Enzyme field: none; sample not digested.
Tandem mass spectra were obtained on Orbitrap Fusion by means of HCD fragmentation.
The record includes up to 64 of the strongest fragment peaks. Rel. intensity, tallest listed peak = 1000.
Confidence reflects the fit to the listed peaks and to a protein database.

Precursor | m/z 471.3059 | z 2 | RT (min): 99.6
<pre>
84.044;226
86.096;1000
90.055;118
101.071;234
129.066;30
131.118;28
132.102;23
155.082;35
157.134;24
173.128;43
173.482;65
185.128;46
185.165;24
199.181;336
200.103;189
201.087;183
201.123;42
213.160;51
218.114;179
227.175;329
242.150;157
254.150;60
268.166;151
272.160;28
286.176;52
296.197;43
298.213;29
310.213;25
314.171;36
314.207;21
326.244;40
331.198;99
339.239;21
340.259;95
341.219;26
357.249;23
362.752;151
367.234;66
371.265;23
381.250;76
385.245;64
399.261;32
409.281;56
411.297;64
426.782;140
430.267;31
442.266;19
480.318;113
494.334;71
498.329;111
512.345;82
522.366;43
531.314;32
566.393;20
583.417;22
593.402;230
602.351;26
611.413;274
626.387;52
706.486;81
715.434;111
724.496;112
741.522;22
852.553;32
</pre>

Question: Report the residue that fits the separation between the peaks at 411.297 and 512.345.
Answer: The spacing comes out at 101.048. That corresponds to threonine (T), residue mass 101.048.

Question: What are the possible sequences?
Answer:
1. LLLATVLQA (confidence 99%)

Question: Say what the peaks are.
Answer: 84.044 imm. Q-NH3; 86.096 imm. L/I; 90.055 y_1; 101.071 imm. Q; 157.134 internal LA-CO; 173.128 internal TV-CO; 185.128 internal LA; 185.165 internal VL-CO; 199.181 a_2; 200.103 y_2-H2O; 201.087 y_2-NH3; 201.123 internal TV; 213.160 internal VL; 218.114 y_2; 227.175 b_2; 242.150 internal LQ; 254.150 internal ATV-H2O; 268.166 internal LAT-H2O; 272.160 internal ATV; 286.176 internal LAT; 296.197 internal TVL-H2O; 298.213 internal LLA; 314.171 y_3-NH3; 314.207 internal TVL; 331.198 y_3; 340.259 b_3; 341.219 internal VLQ; 385.245 internal LATV; 399.261 internal LLAT; 411.297 b_4; 430.267 y_4; 442.266 internal TVLQ; 494.334 b_5-H2O; 512.345 b_5; 531.314 y_5; 583.417 a_6; 593.402 b_6-H2O; 602.351 y_6; 611.413 b_6; 706.486 b_7-H2O; 715.434 y_7; 724.496 b_7; 852.553 b_8

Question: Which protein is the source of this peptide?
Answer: Selenoprotein F (SELENOF, O60613), residues 20 to 28.

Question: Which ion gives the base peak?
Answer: m/z 86.096 is imm. L/I: the immonium ion of leucine or isoleucine.